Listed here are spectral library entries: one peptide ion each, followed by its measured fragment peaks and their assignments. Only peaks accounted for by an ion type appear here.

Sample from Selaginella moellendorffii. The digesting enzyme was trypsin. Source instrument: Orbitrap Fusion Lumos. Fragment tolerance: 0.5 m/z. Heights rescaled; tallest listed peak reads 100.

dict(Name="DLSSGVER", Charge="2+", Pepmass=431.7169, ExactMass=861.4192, ms2=[(201.17, 26, "a2"), (229.20, 20, "b2"), (288.32, 3, "a3"), (304.23, 3, "y2"), (316.25, 11, "b3"), (423.05, 96, "parent-H2O++"), (460.36, 11, "y4"), (461.35, 3, "y4 isotope"), (547.40, 22, "y5"), (548.43, 6, "y5 isotope"), (559.48, 3, "b6"), (617.48, 6, "y6-NH3"), (634.47, 100, "y6"), (635.41, 39, "y6 isotope")])
Est. probability: 99%